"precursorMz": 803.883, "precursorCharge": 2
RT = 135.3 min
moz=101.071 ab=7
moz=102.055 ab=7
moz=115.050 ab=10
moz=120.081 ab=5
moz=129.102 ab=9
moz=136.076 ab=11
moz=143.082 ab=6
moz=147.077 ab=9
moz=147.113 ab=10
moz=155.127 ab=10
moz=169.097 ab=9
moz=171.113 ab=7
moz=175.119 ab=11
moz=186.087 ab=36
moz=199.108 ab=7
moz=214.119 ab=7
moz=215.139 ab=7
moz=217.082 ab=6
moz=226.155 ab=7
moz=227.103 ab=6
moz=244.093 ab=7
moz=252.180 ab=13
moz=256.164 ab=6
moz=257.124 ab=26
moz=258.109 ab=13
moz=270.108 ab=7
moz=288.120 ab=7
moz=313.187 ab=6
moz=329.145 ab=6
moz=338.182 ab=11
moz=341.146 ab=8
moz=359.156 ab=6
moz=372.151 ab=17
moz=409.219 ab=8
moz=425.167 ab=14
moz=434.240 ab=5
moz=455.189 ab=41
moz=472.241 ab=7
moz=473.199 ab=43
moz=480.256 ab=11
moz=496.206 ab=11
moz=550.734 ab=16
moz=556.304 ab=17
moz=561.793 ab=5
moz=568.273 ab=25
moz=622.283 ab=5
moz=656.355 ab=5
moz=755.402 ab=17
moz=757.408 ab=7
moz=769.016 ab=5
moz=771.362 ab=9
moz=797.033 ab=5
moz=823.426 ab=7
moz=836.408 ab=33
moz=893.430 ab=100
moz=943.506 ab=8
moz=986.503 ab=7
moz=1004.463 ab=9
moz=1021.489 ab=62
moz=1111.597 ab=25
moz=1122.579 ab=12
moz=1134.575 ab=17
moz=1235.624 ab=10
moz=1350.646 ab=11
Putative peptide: (carb)-AAADTLQGPMQAAYR
Confidence: confident, 99%
Next best: none close
Molecular formula: C67H107N21O23S
Monoisotopic mass: 1605.7569 Da
Bonds covered: 12 of 14
Protein: Enhancer of mRNA-decapping protein 4 (EDC4, Q6P2E9)
Location: 1101-1115
Taxon: Homo sapiens
Order taken from the database: P9-Q11
Labelled peaks:
* 175.119 = y1
* 338.182 = y2
* 409.219 = y3
* 480.256 = y4
* 836.408 = y7
* 893.430 = y8
* 1021.489 = y9
* 1134.575 = y10
* 1235.624 = y11
* 1350.646 = y12
* 115.050 = b1
* 186.087 = b2
* 257.124 = b3
* 372.151 = b4
* 473.199 = b5
* 771.362 = b8
* 1004.463 = y9-NH3
* 455.189 = b5-H2O
* 568.273 = b6-H2O
* 143.082 = int AA
* 215.139 = int TL
* 217.082 = int DT
* 258.109 = int AAD
* 270.108 = int ADT-H2O
* 288.120 = int ADT
* 359.156 = int AADT
* 101.071 = immonium Q
* 136.076 = immonium Y

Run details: This one is from Homo sapiens. Sample details: material: cells; strain: 143B.TK- and its rho0 derivative (mixed); method: SILAC labelling, Q Exactive; silac mix: rho0 cells versus parental 143B.TK- cells. Protease used: trypsin. MS2 fragmentation method: HCD.